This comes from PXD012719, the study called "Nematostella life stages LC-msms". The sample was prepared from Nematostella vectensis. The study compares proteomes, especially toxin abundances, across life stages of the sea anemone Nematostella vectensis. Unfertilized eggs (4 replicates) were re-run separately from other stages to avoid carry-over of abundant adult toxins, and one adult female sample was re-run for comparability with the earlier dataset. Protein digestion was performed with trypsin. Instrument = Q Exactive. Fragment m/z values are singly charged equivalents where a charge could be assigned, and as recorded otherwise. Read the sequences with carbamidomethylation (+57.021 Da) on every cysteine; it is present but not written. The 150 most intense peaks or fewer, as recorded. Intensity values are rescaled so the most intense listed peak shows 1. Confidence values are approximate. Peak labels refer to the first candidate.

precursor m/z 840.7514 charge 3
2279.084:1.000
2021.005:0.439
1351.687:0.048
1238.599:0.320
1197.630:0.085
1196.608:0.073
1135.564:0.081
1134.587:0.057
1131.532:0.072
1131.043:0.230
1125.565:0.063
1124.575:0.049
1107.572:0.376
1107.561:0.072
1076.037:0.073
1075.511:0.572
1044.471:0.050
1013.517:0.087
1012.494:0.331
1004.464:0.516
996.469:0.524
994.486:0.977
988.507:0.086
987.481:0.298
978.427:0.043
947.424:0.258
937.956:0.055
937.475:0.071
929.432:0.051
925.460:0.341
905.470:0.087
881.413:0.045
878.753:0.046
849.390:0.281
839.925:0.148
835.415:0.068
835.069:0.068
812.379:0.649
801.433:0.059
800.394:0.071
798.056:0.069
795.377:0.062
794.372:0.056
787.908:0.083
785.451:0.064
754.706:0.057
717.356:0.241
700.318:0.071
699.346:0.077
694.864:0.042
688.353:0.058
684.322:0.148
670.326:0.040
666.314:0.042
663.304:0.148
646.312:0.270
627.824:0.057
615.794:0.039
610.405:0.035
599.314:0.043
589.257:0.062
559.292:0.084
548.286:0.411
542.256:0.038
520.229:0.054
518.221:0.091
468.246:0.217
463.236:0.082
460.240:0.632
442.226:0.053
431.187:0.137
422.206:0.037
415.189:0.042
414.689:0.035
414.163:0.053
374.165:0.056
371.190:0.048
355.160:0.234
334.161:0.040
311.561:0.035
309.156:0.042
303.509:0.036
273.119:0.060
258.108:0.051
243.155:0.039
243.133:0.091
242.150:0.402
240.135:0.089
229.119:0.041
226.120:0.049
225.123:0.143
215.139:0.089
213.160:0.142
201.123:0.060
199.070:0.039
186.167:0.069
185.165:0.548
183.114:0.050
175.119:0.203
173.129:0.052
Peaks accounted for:
ion	m/z
y1	175.119
y4	548.286
y5	663.304
y6	849.390
y7	996.469
y8	1124.575
y9	1238.599
y10	1351.687
y14^2+	937.475
y15	2021.005
y16^2+	1075.511
y16^3+	717.356
y17	2279.084
b2	242.150
b3	371.190
y12-17^2+	800.394
y17-18^2+	1131.043
b2-17	225.123
parent-17^3+	835.069
b2 isotope	243.155
Possible peptides:
1) LQEEFKEQHLNKFWDIMER (0.99)
Mods: none
Chemical formula: C114H170N30O33S
Calculated mass: 2519.2267 Da
Intensity explained: 35%
Cleavages seen: 12 of 18
Protein's organism: Nematostella vectensis
Precursor neutral mass: 2519.232 Da
Stretches of unproven order: L1-Q2, K6-H9, I16-E18